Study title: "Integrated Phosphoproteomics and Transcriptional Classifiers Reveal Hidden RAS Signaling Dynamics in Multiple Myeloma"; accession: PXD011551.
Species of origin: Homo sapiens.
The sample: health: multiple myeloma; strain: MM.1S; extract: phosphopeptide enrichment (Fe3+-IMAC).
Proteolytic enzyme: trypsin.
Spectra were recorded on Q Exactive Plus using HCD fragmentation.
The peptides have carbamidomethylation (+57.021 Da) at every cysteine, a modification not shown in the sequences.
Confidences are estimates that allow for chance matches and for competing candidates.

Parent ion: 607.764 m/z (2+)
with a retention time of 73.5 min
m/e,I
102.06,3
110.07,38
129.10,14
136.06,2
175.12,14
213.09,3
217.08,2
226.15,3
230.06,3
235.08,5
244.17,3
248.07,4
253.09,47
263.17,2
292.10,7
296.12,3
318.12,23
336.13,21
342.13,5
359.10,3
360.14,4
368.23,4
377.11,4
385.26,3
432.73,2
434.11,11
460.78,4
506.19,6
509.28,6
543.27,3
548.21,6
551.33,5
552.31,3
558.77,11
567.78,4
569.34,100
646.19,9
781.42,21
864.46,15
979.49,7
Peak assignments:
imm(H)	110.07
y1	175.12
internal PD	213.09
b2-H2O	235.08
b2	253.09
b3-H3PO4	336.13
y3-NH3	368.23
y3	385.26
y8-H3PO4²⁺	432.73
b3	434.11
b5-H3PO4	548.21
y5-H2O	551.33
y5-NH3	552.31
parent-H3PO4²⁺	558.77
y5	569.34
b5	646.19
y7	781.42
y8-H3PO4	864.46
y9-H3PO4	979.49
Sequences that fit: {"HDT[Phospho]PDPSPLR": 0.99}
Elemental formula: C48H76N15O20P; Calculated mass: 1213.5129 Da; Matched intensity: 76%; Species: Homo sapiens; Neutral mass: 1213.513 Da; Order not fixed by the main ion series: H1-D2, P4-D5, P6-S7, P8-L9